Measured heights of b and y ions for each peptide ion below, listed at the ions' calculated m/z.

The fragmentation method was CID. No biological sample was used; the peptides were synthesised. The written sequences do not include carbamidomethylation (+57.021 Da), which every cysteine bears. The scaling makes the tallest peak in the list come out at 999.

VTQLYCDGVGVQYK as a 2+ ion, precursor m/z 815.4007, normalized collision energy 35
[310.176:160] [y_2]
[329.182:100] [b_3]
[438.235:440] [y_3]
[442.266:160] [b_4]
[513.240:10] [y_9^2]
[537.303:190] [y_4]
[594.325:999] [y_5]
[605.329:300] [b_5]
[651.313:20] [y_11^2]
[693.393:100] [y_6]
[715.343:390] [y_12^2]
[750.414:420] [y_7]
[765.360:210] [b_6]
[865.441:330] [y_8]
[880.387:240] [b_7]
[937.408:90] [b_8]
[1025.472:939] [y_9]
[1036.477:539] [b_9]
[1093.498:190] [b_10]
[1188.535:839] [y_10]
[1192.567:569] [b_11]
[1301.620:290] [y_11]
[1320.625:220] [b_12]
[1429.678:20] [y_12]
[1483.689:100] [b_13]

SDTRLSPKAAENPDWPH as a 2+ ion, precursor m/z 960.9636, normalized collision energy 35
[439.209:70] [y_3]
[460.215:10] [b_4]
[573.299:10] [b_5]
[651.289:80] [y_5]
[660.331:50] [b_6]
[684.349:10] [b_13^2]
[741.863:20] [b_14^2]
[765.331:60] [y_6]
[809.410:10] [y_14^2]
[834.902:80] [b_15^2]
[859.934:999] [y_15^2]
[883.429:60] [b_16^2]
[885.479:40] [b_8]
[894.374:20] [y_7]
[1027.553:30] [b_10]
[1036.448:30] [y_9]
[1156.596:90] [b_11]
[1261.596:40] [y_11]
[1270.639:100] [b_12]
[1482.718:230] [b_14]
[1668.798:140] [b_15]

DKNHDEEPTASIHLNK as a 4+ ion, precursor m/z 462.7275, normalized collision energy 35
[147.113:30] [y_1]
[171.104:20] [y_4^3]
[208.799:30] [y_5^3]
[244.129:40] [b_2]
[248.119:80] [b_4^2]
[256.153:180] [y_4^2]
[261.156:70] [y_2]
[305.633:420] [b_5^2]
[312.695:50] [y_5^2]
[327.522:559] [y_9^3]
[356.211:130] [y_6^2]
[358.172:30] [b_3]
[370.154:170] [b_6^2]
[374.240:220] [y_3]
[379.832:20] [b_10^3]
[391.730:90] [y_7^2]
[408.842:50] [b_11^3]
[413.551:30] [y_11^3]
[434.675:999] [b_7^2]
[442.253:110] [y_8^2]
[446.537:40] [b_12^3]
[451.893:40] [y_12^3]
[483.202:70] [b_8^2]
[490.780:679] [y_9^2]
[492.223:210] [b_13^3]
[495.231:90] [b_4]
[497.579:30] [y_13^3]
[511.299:240] [y_4]
[529.918:190] [b_14^3]
[533.725:90] [b_9^2]
[535.594:230] [y_14^3]
[555.301:80] [y_10^2]
[567.932:310] [b_15^3]
[569.244:130] [b_10^2]
[578.292:20] [y_15^3]
[610.258:230] [b_5]
[612.760:240] [b_11^2]
[619.822:220] [y_11^2]
[624.383:60] [y_5]
[669.302:80] [b_12^2]
[677.336:80] [y_12^2]
[711.415:90] [y_6]
[737.831:20] [b_13^2]
[739.301:30] [b_6]
[745.865:10] [y_13^2]
[782.452:90] [y_7]
[851.395:20] [b_15^2]
[868.343:100] [b_7]
[883.500:40] [y_8]
[980.552:30] [y_9]

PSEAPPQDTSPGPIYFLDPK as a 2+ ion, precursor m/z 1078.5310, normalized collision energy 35
[385.172:20] [b_4]
[482.225:10] [b_5]
[619.345:20] [y_5]
[707.336:20] [b_7]
[782.408:40] [y_6]
[822.363:100] [b_8]
[837.922:10] [y_15^2]
[886.449:999] [y_16^2]
[895.492:10] [y_7]
[921.967:70] [y_17^2]
[923.411:40] [b_9]
[992.545:50] [y_8]
[1010.443:110] [b_10]
[1030.005:10] [y_19^2]
[1049.567:20] [y_9]
[1146.619:180] [y_10]
[1233.651:60] [y_11]
[1334.699:150] [y_12]
[1374.654:30] [b_14]
[1449.726:40] [y_13]
[1537.717:20] [b_15]
[1674.837:50] [y_15]
[1684.785:20] [b_16]
[1771.890:80] [y_16]
[1797.869:20] [b_17]
[1912.896:440] [b_18]

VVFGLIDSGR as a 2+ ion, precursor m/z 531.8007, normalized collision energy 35
[199.144:190] [b_2]
[232.140:20] [y_2]
[319.172:110] [y_3]
[330.687:10] [y_6^2]
[346.213:80] [b_3]
[403.234:130] [b_4]
[432.732:999] [y_8^2]
[434.199:400] [y_4]
[482.267:70] [y_9^2]
[516.318:460] [b_5]
[547.283:629] [y_5]
[629.402:220] [b_6]
[660.367:150] [y_6]
[717.389:340] [y_7]
[744.429:60] [b_7]
[831.461:40] [b_8]
[864.457:949] [y_8]
[963.526:10] [y_9]

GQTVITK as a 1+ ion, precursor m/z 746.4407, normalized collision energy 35
[248.160:237] [y_2]
[287.135:342] [b_3]
[361.245:999] [y_3]
[386.203:513] [b_4]
[460.313:342] [y_4]
[499.287:434] [b_5]
[561.361:579] [y_5]
[600.335:670] [b_6]
[689.419:13] [y_6]

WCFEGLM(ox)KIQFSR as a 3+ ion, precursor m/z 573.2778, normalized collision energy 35
[262.151:10] [y_2]
[325.685:10] [y_5^2]
[347.117:120] [b_2]
[389.732:40] [y_6^2]
[409.219:90] [y_3]
[463.250:90] [y_7^2]
[494.186:30] [b_3]
[519.792:70] [y_8^2]
[534.736:60] [b_8^2]
[537.278:280] [y_4]
[548.303:300] [y_9^2]
[591.278:20] [b_9^2]
[612.824:180] [y_10^2]
[623.228:20] [b_4]
[650.362:50] [y_5]
[655.307:30] [b_10^2]
[686.358:999] [y_11^2]
[766.373:300] [y_12^2]
[778.457:50] [y_6]
[793.334:20] [b_6]
[925.492:10] [y_7]

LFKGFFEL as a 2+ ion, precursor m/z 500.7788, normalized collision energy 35
[261.160:280] [b_2]
[370.703:40] [y_6^2]
[389.255:80] [b_3]
[408.213:130] [y_3]
[435.231:629] [b_7^2]
[444.237:40] [y_7^2]
[446.276:10] [b_4]
[593.345:180] [b_5]
[612.303:80] [y_5]
[740.413:999] [b_6]
[869.456:729] [b_7]
[887.466:120] [y_7]

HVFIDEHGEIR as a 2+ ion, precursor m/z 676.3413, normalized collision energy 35
[237.135:190] [b_2]
[288.203:90] [y_2]
[384.203:60] [b_3]
[417.246:50] [y_3]
[428.201:10] [y_7^2]
[474.267:100] [y_4]
[484.743:10] [y_8^2]
[497.287:50] [b_4]
[532.743:20] [b_9^2]
[558.278:50] [y_9^2]
[589.285:30] [b_10^2]
[607.812:230] [y_10^2]
[611.326:130] [y_5]
[612.314:260] [b_5]
[740.369:180] [y_6]
[741.357:70] [b_6]
[855.396:180] [y_7]
[878.416:60] [b_7]
[935.437:20] [b_8]
[968.480:200] [y_8]
[1064.480:160] [b_9]
[1115.548:999] [y_9]
[1177.564:40] [b_10]
[1214.616:60] [y_10]

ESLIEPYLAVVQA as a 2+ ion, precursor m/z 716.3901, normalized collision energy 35
[217.082:33] [b_2]
[218.114:82] [y_2]
[317.182:197] [y_3]
[416.250:164] [y_4]
[443.250:197] [b_4]
[487.287:279] [y_5]
[572.293:606] [b_5]
[600.372:426] [y_6]
[669.345:262] [b_6]
[763.435:33] [y_7]
[832.409:82] [b_7]
[860.488:999] [y_8]
[945.493:622] [b_8]
[989.530:295] [y_9]
[1016.530:655] [b_9]
[1102.614:65] [y_10]
[1115.598:950] [b_10]
[1214.667:606] [b_11]
[1215.698:180] [y_11]
[1302.730:98] [y_12]

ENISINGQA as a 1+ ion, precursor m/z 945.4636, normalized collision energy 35
[357.177:20] [b_3]
[389.178:280] [y_4]
[444.209:60] [b_4]
[502.262:180] [y_5]
[557.293:220] [b_5]
[589.294:609] [y_6]
[671.336:300] [b_6]
[702.378:280] [y_7]
[728.357:230] [b_7]
[856.416:999] [b_8]

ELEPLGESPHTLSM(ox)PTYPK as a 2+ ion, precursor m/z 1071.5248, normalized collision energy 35
[407.229:30] [y_3]
[508.277:20] [y_4]
[582.313:20] [b_5]
[595.797:20] [y_10^2]
[605.329:190] [y_5]
[639.335:20] [b_6]
[752.365:70] [y_6]
[768.377:90] [b_7]
[780.872:70] [y_14^2]
[837.414:40] [y_15^2]
[839.397:150] [y_7]
[855.409:70] [b_8]
[868.414:20] [b_16^2]
[885.940:999] [y_16^2]
[949.946:10] [b_17^2]
[950.461:100] [y_17^2]
[952.462:90] [b_9]
[998.472:10] [b_18^2]
[1007.004:30] [y_18^2]
[1053.529:380] [y_9]
[1089.521:30] [b_10]
[1190.587:100] [y_10]
[1287.640:350] [y_11]
[1303.653:110] [b_12]
[1374.672:280] [y_12]
[1390.685:40] [b_13]
[1503.715:50] [y_13]
[1537.720:110] [b_14]
[1560.736:120] [y_14]
[1673.820:10] [y_15]
[1735.821:20] [b_16]
[1770.873:40] [y_16]
[1898.884:110] [b_17]
[1899.916:50] [y_17]

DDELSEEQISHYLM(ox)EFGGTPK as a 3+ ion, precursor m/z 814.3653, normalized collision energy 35
[244.166:45] [y_2]
[345.213:75] [y_3]
[360.104:179] [b_3]
[402.235:30] [y_4]
[441.705:75] [y_8^2]
[459.256:224] [y_5]
[473.188:149] [b_4]
[560.220:45] [b_5]
[579.779:30] [y_10^2]
[606.325:104] [y_6]
[642.273:30] [b_11^2]
[648.308:149] [y_11^2]
[689.262:45] [b_6]
[691.824:164] [y_12^2]
[723.805:75] [b_12^2]
[735.367:119] [y_7]
[748.366:75] [y_13^2]
[780.347:179] [b_13^2]
[853.864:104] [b_14^2]
[876.917:298] [y_15^2]
[882.403:268] [y_8]
[918.386:447] [b_15^2]
[941.438:194] [y_16^2]
[946.364:45] [b_8]
[984.954:999] [y_17^2]
[991.920:418] [b_16^2]
[995.487:30] [y_9]
[1020.431:209] [b_17^2]
[1041.496:805] [y_18^2]
[1048.941:403] [b_18^2]
[1059.448:89] [b_9]
[1099.465:597] [b_19^2]
[1106.017:328] [y_19^2]
[1146.480:75] [b_10]
[1147.992:45] [b_20^2]
[1158.550:30] [y_10]
[1283.539:45] [b_11]
[1446.602:30] [b_12]
[1559.686:45] [b_13]

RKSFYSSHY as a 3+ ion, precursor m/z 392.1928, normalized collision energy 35
[182.081:290] [y_1]
[186.621:20] [b_3^2]
[247.106:20] [y_4^2]
[260.156:60] [b_4^2]
[285.203:90] [b_2]
[319.140:110] [y_2]
[328.637:70] [y_5^2]
[341.687:110] [b_5^2]
[372.235:80] [b_3]
[385.203:80] [b_6^2]
[406.172:70] [y_3]
[428.719:20] [b_7^2]
[493.204:350] [y_4]
[497.249:999] [b_8^2]
[519.304:50] [b_4]
[656.267:140] [y_5]